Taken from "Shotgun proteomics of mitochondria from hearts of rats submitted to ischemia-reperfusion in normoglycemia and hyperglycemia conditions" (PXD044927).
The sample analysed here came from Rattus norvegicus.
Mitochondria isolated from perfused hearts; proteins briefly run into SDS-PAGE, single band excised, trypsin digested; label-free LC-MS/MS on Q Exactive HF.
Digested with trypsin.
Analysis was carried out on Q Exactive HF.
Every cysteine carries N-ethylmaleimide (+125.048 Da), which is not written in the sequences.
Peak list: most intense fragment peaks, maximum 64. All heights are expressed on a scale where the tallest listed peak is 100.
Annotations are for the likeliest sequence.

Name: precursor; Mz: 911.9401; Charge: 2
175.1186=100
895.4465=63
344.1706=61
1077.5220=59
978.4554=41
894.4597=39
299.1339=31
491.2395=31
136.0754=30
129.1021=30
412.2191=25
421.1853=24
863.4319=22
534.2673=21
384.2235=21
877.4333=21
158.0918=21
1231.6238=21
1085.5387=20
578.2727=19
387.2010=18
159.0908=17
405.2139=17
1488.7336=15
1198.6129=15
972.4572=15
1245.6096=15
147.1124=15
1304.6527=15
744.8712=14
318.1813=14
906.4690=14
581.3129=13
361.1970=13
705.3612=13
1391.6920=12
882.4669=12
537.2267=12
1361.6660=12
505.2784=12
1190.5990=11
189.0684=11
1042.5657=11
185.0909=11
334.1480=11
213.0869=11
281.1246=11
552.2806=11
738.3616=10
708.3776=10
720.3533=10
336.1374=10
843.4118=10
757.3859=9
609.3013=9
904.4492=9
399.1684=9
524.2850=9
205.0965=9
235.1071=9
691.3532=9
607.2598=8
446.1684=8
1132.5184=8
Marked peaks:
175.12 y(1)
843.41 y(7)
972.46 y(8)
1085.54 y(9)
1198.61 y(10)
158.09 y(1)-NH3
534.27 y(9)-H2O²⁺
384.22 AVNV internal
136.08 imm. Y
Suggested sequence: SDTGTYIIEAVNVCGR
Confidence: 0.90
Formula: C77H123N21O28S
Theoretical neutral mass: 1821.8567 Da
Share of listed intensity explained: 21%
Cleavages seen: 5 of 15
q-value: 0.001
Measured neutral mass: 1821.866 Da
Looks chimeric with: MGFPSNIVDSAAENMIK, charge 2, m/z 912.43; its peaks: y(1) 147.11, b(2) 189.07, b(3) 336.14, y(4) 505.28, y(6) 705.36, y(8) 863.43, y(9) 978.46, y(10) 1077.52, y(11) 1190.60, y(12) 1304.65, y(14) 1488.73